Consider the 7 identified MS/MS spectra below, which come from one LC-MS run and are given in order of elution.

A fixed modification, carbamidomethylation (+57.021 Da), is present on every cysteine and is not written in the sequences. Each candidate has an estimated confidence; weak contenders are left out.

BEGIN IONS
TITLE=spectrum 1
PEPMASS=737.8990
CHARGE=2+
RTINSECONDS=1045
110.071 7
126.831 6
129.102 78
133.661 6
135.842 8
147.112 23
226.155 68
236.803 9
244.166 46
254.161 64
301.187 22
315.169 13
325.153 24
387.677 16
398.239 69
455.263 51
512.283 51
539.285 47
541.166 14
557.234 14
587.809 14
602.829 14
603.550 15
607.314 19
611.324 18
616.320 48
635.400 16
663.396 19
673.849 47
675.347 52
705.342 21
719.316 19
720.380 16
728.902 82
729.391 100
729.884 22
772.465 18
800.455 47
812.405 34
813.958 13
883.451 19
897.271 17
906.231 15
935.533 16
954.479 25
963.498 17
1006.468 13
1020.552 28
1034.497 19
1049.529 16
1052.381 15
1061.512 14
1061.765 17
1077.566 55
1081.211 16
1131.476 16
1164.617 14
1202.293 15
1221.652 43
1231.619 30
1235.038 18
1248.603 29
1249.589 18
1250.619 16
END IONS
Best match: PRGPIAAHYGGPGPK
Reliability: 99%
Modifications: none
Elemental formula: C67H103N21O17
Share of listed intensity explained: 67%
Cleavages seen: 12 of 14
Measured neutral mass: 1473.783 Da
Fragment assignments: immonium H at 110.071, y1-H2O at 129.102, y1 at 147.112, y2-H2O at 226.155, y2 at 244.166, b2 at 254.161, y3 at 301.187, y4 at 398.239, y5 at 455.263, y6 at 512.283, b11++ at 539.285, b12++ at 587.809, b13-H2O++ at 607.314, y13++ at 611.324, b13++ at 616.320, a7 at 635.400, b7 at 663.396, y7 at 675.347, parent-H2O++ at 728.902, parent-NH3++ at 729.391, b8 at 800.455, y8 at 812.405, y9 at 883.451, y10 at 954.479, b10 at 1020.552, b11 at 1077.566, y12 at 1164.617, y13 at 1221.652, b13 at 1231.619

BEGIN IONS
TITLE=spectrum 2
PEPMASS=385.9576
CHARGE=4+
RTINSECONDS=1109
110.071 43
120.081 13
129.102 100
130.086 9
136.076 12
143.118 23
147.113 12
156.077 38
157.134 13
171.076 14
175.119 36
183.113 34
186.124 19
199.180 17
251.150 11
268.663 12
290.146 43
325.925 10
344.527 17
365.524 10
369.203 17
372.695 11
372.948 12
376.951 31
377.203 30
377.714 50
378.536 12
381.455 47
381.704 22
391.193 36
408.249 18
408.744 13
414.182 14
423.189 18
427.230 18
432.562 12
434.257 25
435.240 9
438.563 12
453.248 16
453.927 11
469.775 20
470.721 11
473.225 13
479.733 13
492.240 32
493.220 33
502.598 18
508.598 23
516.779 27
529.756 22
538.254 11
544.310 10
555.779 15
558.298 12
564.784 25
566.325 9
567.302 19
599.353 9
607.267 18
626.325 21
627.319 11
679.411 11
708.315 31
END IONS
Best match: QVGKGLIHTDTTDR
Reliability: 99%
Modifications: none
Elemental formula: C64H109N21O23
Share of listed intensity explained: 39%
Cleavages seen: 10 of 13
Measured neutral mass: 1539.801 Da
Fragment assignments: immonium H at 110.071, y1 at 175.119, y2 at 290.146, parent-H2O++++ at 381.455, parent-NH3++++ at 381.704, y3 at 391.193, b8-H2O++ at 408.249, b8-NH3++ at 408.744, y7-H2O++ at 414.182, y7++ at 423.189, y12+++ at 438.563, b5-NH3 at 453.248, y8++ at 479.733, y4 at 492.240, b10-NH3++ at 516.779, y10-H2O++ at 555.779, y10++ at 564.784, b6-NH3 at 566.325, b11-NH3++ at 567.302, y5 at 607.267, b7-NH3 at 679.411, y6 at 708.315

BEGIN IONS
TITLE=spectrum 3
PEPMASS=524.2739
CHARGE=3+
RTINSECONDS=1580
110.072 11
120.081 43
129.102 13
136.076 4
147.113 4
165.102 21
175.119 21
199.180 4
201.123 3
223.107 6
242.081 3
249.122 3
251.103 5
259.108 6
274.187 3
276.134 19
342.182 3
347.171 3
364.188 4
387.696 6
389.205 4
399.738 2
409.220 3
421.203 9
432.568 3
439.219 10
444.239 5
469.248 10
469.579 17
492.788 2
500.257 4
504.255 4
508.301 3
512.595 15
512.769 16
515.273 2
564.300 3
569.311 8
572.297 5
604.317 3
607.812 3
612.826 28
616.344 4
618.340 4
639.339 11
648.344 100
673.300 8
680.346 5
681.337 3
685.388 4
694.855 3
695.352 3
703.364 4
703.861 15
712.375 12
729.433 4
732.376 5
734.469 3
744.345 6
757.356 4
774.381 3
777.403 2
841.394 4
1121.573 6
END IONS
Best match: FQASIHLGPSRSDR
Reliability: 99%
Modifications: none
Elemental formula: C67H107N23O21
Share of listed intensity explained: 60%
Cleavages seen: 8 of 13
Measured neutral mass: 1569.800 Da
Fragment assignments: immonium H at 110.072, immonium F at 120.081, y1 at 175.119, SI internal at 201.123, b2-NH3 at 259.108, b2 at 276.134, b3 at 347.171, y7++ at 387.696, ASIH internal at 409.220, y12+++ at 432.568, y8++ at 444.239, y9-NH3++ at 504.255, y9++ at 512.769, y4-H2O at 515.273, y10++ at 569.311, y11-NH3++ at 604.317, y11++ at 612.826, y12-H2O++ at 639.339, y12++ at 648.344, y13-H2O++ at 703.364, y13-NH3++ at 703.861, y13++ at 712.375, y7-NH3 at 757.356, y7 at 774.381

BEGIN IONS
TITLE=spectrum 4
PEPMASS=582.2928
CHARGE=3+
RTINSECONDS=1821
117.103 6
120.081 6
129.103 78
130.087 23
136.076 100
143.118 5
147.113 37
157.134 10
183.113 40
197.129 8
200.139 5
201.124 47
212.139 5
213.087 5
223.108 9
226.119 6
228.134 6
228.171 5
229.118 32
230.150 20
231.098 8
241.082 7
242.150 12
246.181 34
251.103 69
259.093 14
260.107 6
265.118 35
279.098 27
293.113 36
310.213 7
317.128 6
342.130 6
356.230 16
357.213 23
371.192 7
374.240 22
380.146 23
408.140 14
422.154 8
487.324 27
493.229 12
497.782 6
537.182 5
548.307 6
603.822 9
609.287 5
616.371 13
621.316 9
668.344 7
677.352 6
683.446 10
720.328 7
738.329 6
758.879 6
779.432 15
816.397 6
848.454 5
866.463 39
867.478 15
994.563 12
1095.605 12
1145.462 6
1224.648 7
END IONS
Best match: LDYEETKSYEIQVK
Reliability: 99%
Modifications: none
Elemental formula: C78H121N17O28
Share of listed intensity explained: 85%
Cleavages seen: 13 of 13
Measured neutral mass: 1743.857 Da
Fragment assignments: y1-H2O at 129.103, y1-NH3 at 130.087, immonium Y at 136.076, y1 at 147.113, QV-CO internal at 200.139, a2 at 201.124, TK-H2O internal at 212.139, ET-H2O internal at 213.087, SY-CO internal at 223.108, QV internal at 228.134, y2-H2O at 228.171, b2 at 229.118, TK internal at 230.150, ET internal at 231.098, EE-H2O internal at 241.082, IQ internal at 242.150, y2 at 246.181, SY internal at 251.103, EE internal at 259.093, YE-CO internal at 265.118, DY internal at 279.098, YE internal at 293.113, y3-H2O at 356.230, y3-NH3 at 357.213, EIQ internal at 371.192, y3 at 374.240, SYE internal at 380.146, DYE internal at 408.140, YEE internal at 422.154, y4 at 487.324, SYEI internal at 493.229, y8++ at 497.782, DYEE internal at 537.182, y9++ at 548.307, y10-H2O++ at 603.822, y5 at 616.371, y11-H2O++ at 668.344, y11++ at 677.352, y12++ at 758.879, y6 at 779.432, y13++ at 816.397, y7-H2O at 848.454, y7 at 866.463, y8 at 994.563, y9 at 1095.605, y10 at 1224.648

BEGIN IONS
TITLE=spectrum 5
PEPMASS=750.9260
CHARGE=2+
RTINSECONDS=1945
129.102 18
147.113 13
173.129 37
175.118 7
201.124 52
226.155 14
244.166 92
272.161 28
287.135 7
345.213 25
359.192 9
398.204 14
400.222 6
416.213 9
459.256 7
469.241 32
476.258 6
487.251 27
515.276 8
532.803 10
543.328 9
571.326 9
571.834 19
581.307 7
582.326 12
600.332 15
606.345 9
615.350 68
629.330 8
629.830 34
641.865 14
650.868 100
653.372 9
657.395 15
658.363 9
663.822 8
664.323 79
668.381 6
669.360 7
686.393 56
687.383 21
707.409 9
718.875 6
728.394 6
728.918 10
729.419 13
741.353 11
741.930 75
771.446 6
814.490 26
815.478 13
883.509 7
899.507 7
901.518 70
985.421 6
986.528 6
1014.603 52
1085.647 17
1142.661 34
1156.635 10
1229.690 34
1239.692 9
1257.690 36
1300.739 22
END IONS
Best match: SLASGALSKPLMTPK
Reliability: 99%
Modifications: none
Elemental formula: C66H117N17O20S
Share of listed intensity explained: 78%
Cleavages seen: 13 of 14
Measured neutral mass: 1499.837 Da
Fragment assignments: y1-H2O at 129.102, y1 at 147.113, a2 at 173.129, b2 at 201.124, y2-H2O at 226.155, y2 at 244.166, b3 at 272.161, ASGA internal at 287.135, y3 at 345.213, b4 at 359.192, b5-H2O at 398.204, b5 at 416.213, a6 at 459.256, b6-H2O at 469.241, y4 at 476.258, b6 at 487.251, y10++ at 543.328, y5-H2O at 571.326, y11++ at 571.834, b7-H2O at 582.326, b7 at 600.332, y12-H2O++ at 606.345, y12++ at 615.350, y13-H2O++ at 641.865, y13++ at 650.868, y6-H2O at 668.381, b8-H2O at 669.360, y6 at 686.393, y14++ at 707.409, parent-H2O++ at 741.930, y7 at 814.490, y8-H2O at 883.509, y8 at 901.518, y9 at 1014.603, y10 at 1085.647, y11 at 1142.661, b12 at 1156.635, y12 at 1229.690, b13-H2O at 1239.692, b13 at 1257.690, y13 at 1300.739

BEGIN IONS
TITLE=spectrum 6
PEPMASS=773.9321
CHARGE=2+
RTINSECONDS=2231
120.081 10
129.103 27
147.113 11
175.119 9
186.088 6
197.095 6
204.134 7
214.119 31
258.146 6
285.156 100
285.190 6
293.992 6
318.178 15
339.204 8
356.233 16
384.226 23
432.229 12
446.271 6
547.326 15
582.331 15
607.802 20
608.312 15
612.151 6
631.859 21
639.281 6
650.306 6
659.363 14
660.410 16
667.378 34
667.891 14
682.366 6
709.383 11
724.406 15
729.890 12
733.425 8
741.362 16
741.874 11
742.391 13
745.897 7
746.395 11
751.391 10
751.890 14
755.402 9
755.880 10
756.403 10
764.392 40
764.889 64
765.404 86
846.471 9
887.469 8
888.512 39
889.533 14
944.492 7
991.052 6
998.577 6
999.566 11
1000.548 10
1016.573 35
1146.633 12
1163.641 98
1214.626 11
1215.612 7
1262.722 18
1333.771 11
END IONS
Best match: VNAVFQLDITKNGK
Reliability: 99%
Modifications: none
Elemental formula: C69H115N19O21
Share of listed intensity explained: 56%
Cleavages seen: 12 of 13
Measured neutral mass: 1545.850 Da
Fragment assignments: immonium F at 120.081, y1-H2O at 129.103, y1 at 147.113, NA internal at 186.088, b2-NH3 at 197.095, y2 at 204.134, b2 at 214.119, b3 at 285.156, y3 at 318.178, a4 at 356.233, b4 at 384.226, y4 at 446.271, y5 at 547.326, y10++ at 582.331, y11++ at 631.859, b6 at 659.363, y6 at 660.410, y12++ at 667.378, y13++ at 724.406, b7-NH3 at 755.402, b8 at 887.469, y8 at 888.512, y9-H2O at 998.577, b9 at 1000.548, y9 at 1016.573, y10-NH3 at 1146.633, y10 at 1163.641, y11 at 1262.722, y12 at 1333.771

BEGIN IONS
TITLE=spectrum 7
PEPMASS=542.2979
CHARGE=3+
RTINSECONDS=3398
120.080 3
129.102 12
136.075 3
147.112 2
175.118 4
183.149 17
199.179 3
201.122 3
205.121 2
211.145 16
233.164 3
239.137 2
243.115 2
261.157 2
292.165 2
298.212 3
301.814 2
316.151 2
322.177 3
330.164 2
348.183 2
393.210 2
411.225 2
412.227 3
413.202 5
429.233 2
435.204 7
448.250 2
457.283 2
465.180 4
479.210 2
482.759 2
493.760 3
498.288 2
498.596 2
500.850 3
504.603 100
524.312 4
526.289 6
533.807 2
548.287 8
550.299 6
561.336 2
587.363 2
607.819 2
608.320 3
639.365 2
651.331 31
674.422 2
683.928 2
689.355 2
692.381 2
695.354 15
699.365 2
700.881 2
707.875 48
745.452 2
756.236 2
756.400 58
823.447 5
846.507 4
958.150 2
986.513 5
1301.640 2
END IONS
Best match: LPLSDIYKFIMER
Reliability: 99%
Modifications: none
Elemental formula: C76H121N17O20S
Share of listed intensity explained: 81%
Cleavages seen: 11 of 12
Measured neutral mass: 1623.872 Da
Fragment assignments: immonium F at 120.080, immonium Y at 136.075, y1 at 175.118, a2 at 183.149, LS internal at 201.122, b2 at 211.145, YK internal at 292.165, LSD internal at 316.151, y5++ at 348.183, y6++ at 412.227, PLSD internal at 413.202, LSDI internal at 429.233, y3 at 435.204, SDIY internal at 479.210, y7++ at 493.760, a5 at 498.288, y12+++ at 504.603, b5 at 526.289, y4 at 548.287, y8++ at 550.299, y9++ at 607.819, b6 at 639.365, y10++ at 651.331, PLSDIY internal at 689.355, y5 at 695.354, y11-NH3++ at 699.365, y11++ at 707.875, y12++ at 756.400, y6 at 823.447, y7 at 986.513, y10 at 1301.640

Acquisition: Conditions of this sample: run type: standard. Fragmentation mode: HCD. No biological sample was used; the peptides were synthesised.